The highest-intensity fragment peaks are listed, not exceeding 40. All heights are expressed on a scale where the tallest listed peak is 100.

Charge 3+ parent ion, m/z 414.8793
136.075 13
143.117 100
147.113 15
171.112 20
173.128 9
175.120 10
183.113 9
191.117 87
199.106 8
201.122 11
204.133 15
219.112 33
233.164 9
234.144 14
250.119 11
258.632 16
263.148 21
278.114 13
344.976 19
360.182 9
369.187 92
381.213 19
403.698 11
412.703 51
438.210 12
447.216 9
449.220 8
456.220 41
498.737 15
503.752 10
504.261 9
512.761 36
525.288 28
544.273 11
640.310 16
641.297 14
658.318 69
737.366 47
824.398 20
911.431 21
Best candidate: AFLSSPDHVNR
Chance of being right: 0.99
Next best: none close
Monoisotopic mass: 1241.6153 Da; Precursor mass error: +0.6 ppm; Explained intensity: 58%; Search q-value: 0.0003; Measured neutral mass: 1241.616 Da; Order not fixed by the main ion series: A1-F2, H8-N10
Peak identities: LS-CO internal (173.128), y1+ (175.120), LS-H2O internal (183.113), a2+ (191.117), LS internal (201.122), b2+ (219.112), y4++ (263.148), y6-H2O++ (360.182), y6++ (369.187), y7-H2O++ (403.698), y7++ (412.703), y8-H2O++ (447.216), y8++ (456.220), y9-H2O++ (503.752), y9++ (512.761), y4+ (525.288), y5+ (640.310), y6+ (737.366), y7+ (824.398), y8+ (911.431)

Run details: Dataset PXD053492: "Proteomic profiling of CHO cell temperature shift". The specimen is from Cricetulus griseus. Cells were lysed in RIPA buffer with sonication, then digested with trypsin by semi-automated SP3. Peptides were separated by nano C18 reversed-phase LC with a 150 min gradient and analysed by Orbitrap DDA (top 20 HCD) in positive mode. Experimental condition: strain: CHO-K1 (monoclonal antibody producing); material: cells; medium: SFM-II; treatment: temperature shift to 31 °C. Peptides were generated by digestion with trypsin. Precursors were fragmented using HCD; instrument: Orbitrap Eclipse.